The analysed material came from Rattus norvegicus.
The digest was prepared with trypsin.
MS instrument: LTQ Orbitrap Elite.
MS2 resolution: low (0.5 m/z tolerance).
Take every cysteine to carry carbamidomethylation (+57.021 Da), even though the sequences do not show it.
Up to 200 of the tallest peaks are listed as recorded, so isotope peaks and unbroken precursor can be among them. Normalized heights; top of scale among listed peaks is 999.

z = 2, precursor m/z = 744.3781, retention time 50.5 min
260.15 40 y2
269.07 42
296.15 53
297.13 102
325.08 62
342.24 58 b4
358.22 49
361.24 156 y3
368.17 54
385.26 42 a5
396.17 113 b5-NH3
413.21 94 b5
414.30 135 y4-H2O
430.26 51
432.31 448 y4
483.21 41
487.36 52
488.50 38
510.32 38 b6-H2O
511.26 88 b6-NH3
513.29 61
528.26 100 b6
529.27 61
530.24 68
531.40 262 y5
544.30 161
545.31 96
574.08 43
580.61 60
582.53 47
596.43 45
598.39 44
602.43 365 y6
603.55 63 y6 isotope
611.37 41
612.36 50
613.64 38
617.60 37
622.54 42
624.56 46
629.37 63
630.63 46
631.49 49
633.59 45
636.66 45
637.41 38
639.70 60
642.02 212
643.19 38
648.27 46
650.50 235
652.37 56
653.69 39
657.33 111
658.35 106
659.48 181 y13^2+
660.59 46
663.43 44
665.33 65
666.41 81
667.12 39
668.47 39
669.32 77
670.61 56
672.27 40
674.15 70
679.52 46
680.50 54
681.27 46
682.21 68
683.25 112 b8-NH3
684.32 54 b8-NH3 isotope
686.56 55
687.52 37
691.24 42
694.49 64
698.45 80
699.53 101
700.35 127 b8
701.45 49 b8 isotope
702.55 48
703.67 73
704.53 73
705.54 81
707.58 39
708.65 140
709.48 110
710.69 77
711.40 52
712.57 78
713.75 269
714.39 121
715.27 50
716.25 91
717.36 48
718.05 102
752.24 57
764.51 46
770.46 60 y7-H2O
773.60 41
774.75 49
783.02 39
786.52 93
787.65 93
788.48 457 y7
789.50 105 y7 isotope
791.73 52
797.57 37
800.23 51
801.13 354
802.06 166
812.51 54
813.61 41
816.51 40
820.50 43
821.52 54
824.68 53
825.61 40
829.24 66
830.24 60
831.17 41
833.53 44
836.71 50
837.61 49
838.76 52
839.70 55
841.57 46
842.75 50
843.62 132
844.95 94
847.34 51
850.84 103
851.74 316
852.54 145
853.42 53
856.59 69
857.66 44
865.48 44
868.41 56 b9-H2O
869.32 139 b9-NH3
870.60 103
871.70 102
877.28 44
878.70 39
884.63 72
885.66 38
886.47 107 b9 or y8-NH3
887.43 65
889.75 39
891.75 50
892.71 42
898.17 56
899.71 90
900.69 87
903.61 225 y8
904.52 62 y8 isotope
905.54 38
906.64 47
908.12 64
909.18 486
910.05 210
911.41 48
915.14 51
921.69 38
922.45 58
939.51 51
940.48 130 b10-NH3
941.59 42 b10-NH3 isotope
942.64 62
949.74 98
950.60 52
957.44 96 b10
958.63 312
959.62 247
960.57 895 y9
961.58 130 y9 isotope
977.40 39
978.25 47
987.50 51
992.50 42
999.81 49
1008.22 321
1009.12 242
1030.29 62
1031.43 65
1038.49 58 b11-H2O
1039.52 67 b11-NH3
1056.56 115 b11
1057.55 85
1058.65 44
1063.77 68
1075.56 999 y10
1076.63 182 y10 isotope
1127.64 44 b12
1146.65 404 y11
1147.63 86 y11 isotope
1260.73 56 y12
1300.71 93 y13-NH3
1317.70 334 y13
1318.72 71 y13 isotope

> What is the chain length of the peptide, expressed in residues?
15 amino acid residues.

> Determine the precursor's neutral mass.
1486.742 Da, found by subtracting 1.00728 from the m/z and multiplying the difference by 2.

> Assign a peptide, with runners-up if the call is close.
AVGNADGDWAVATLK (99%)

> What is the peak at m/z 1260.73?
The peak at m/z 1260.73 is y12: the last 12 residues (NADGDWAVATLK), charge 1+.